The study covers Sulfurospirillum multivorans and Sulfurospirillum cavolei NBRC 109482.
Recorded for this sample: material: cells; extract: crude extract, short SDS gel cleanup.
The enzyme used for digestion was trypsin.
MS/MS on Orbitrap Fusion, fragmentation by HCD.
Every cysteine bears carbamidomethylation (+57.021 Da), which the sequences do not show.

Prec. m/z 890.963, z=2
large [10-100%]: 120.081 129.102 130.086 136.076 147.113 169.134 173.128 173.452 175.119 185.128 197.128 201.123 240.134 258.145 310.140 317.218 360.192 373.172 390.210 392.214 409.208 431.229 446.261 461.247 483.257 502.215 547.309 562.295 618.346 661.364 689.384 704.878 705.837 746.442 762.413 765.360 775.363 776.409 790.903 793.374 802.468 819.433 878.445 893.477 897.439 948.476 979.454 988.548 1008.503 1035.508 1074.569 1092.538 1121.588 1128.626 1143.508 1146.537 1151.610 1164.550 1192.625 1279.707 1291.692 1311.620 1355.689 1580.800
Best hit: SIGDEKYWIAATEGLK
Conf.: 99%
Chemical formula: C81H125N19O26 | Theoretical neutral mass: 1779.9043 Da | Backbone bonds with an ion: 13 of 15 | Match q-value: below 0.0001 | Protein match: Threonine--tRNA ligase (thrS, A0AA86AK85) | Species: Sulfurospirillum multivorans | Neutral mass: 1779.911 Da | Residues whose order the peaks leave open: S1-I2, G14-L15
Ions assigned: 129.102 -> y1-H2O, 130.086 -> y1-NH3, 136.076 -> Y immonium, 147.113 -> y1, 173.128 -> a2, 185.128 -> internal IA, 201.123 -> b2, 240.134 -> b3-H2O, 258.145 -> b3, 317.218 -> y3, 373.172 -> b4, 446.261 -> y4, 502.215 -> b5, 547.309 -> y5, 618.346 -> y6, 689.384 -> y7, 704.878 -> y12(2+), 775.363 -> b7-H2O, 790.903 -> y14(2+), 793.374 -> b7, 802.468 -> y8, 979.454 -> b8, 988.548 -> y9, 1092.538 -> b9, 1151.610 -> y10, 1279.707 -> y11, 1580.800 -> y14
Looks chimeric with: KDNMYILPVGTQFESEGTVTATNR (3+), giving 175.119 -> y1, 390.210 -> y3, 461.247 -> y4, 562.295 -> y5, 661.364 -> y6, 762.413 -> y7, 765.360 -> b6, 819.433 -> y8, 878.445 -> b7, 948.476 -> y9, 1035.508 -> y10, 1074.569 -> b9, 1164.550 -> y11, 1311.620 -> y12